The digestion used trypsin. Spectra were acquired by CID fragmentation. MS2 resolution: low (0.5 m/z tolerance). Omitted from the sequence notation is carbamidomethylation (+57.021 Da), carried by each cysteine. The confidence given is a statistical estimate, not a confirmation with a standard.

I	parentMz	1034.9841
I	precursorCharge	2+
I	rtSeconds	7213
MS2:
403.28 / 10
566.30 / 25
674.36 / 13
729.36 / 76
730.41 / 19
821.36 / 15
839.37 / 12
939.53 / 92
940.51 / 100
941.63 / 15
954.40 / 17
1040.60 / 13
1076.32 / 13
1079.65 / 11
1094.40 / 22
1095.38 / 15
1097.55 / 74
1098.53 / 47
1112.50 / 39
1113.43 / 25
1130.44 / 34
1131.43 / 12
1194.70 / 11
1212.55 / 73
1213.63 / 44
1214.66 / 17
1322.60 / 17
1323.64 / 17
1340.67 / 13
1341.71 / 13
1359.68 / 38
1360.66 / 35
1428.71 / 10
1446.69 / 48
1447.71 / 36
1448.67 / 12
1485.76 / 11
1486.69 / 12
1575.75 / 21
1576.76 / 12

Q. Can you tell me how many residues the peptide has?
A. A total of 18 residues.

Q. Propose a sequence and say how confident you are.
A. TTGSFESFDGTPIYYEVR (confidence 0.98)

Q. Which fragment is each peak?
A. 403.28 -> y3; 566.30 -> y4; 729.36 -> y5; 939.53 -> y7; 1040.60 -> y8; 1097.55 -> y9; 1212.55 -> y10; 1359.68 -> y11; 1446.69 -> y12; 1575.75 -> y13; 1130.44 -> b11; 1340.67 -> b13; 1079.65 -> y9-H2O; 1341.71 -> y11-H2O; 1428.71 -> y12-H2O; 839.37 -> b8-H2O; 954.40 -> b9-H2O; 1112.50 -> b11-H2O; 1322.60 -> b13-H2O; 730.41 -> y5 isotope; 1098.53 -> y9 isotope; 1113.43 -> b11-H2O isotope; 1131.43 -> b11 isotope; 1213.63 -> y10 isotope; 1360.66 -> y11 isotope; 1447.71 -> y12 isotope; 1576.76 -> y13 isotope

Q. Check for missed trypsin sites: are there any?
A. Zero.